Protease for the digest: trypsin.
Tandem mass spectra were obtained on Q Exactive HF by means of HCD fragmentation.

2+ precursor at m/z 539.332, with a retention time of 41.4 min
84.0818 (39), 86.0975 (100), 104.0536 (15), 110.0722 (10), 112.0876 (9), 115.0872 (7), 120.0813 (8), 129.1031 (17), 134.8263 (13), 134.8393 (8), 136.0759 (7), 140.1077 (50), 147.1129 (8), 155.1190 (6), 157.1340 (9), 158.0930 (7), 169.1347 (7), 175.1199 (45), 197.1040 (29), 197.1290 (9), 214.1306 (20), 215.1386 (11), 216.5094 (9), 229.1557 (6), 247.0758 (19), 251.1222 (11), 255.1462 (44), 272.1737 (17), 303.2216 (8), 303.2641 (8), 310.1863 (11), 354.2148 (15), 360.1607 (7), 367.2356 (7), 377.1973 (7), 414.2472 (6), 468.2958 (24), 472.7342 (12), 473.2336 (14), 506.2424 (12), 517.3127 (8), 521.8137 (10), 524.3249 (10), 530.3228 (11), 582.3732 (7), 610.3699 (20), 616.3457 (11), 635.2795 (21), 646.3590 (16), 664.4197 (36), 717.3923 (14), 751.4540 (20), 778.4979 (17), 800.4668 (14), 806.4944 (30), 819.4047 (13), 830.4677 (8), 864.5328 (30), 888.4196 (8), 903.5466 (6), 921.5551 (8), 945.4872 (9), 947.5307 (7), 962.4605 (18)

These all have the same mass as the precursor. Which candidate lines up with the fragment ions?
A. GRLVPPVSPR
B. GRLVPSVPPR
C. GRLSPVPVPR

C

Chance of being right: 0.99
Assignments:
86.0975  imm L/I
112.0876  imm R-17
158.0930  y1-17
169.1347  PV-28 internal
175.1199  y1
197.1040  b2-17
197.1290  PV internal
214.1306  b2
255.1462  y2-17
272.1737  y2
310.1863  b3-17
354.2148  b7(2+)
414.2472  b4
468.2958  y4
530.3228  precursor-18(2+)
582.3732  a6
610.3699  b6
664.4197  y6
751.4540  y7
778.4979  a8
806.4944  b8
864.5328  y8
903.5466  b9